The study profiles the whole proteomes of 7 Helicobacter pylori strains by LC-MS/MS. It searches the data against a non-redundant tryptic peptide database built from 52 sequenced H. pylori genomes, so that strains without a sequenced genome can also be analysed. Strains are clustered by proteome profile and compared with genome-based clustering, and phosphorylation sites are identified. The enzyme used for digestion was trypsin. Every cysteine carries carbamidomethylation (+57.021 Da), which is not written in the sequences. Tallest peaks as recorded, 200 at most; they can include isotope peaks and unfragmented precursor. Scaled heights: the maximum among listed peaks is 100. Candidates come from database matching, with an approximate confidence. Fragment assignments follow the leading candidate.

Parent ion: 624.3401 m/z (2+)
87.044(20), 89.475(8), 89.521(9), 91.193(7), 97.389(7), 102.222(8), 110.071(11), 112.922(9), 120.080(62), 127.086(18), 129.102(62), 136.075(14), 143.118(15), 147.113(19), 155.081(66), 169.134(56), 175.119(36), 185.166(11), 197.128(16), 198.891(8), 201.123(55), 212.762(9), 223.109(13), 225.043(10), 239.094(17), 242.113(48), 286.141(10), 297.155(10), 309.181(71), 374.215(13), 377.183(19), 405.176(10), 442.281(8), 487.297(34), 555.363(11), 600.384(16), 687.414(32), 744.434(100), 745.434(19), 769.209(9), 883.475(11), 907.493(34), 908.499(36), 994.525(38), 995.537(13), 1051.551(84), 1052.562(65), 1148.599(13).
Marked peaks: 175.119: y1; 374.215: y3; 487.297: y4; 600.384: y5; 687.414: y6; 744.434: y7; 907.493: y8; 994.525: y9; 1051.551: y10; 1148.599: y11; 197.128: b2; 169.134: a2; 127.086: internal PG-CO; 155.081: internal PG; 201.123: internal SL; 242.113: internal PGS; 405.176: internal PGSY; 136.075: imm Y; 745.434: y7 M+1; 908.499: y8 M+1; 995.537: y9 M+1; 1052.562: y10 M+1
Plausible peptides:
1. VPGSYGSLIQAR, 99%
Modified residues: none
Molecular formula: C55H90N16O17
Cleavages seen: 10 of 11
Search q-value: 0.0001
Precursor neutral mass: 1246.666 Da
Residues whose order the peaks leave open: Q10-A11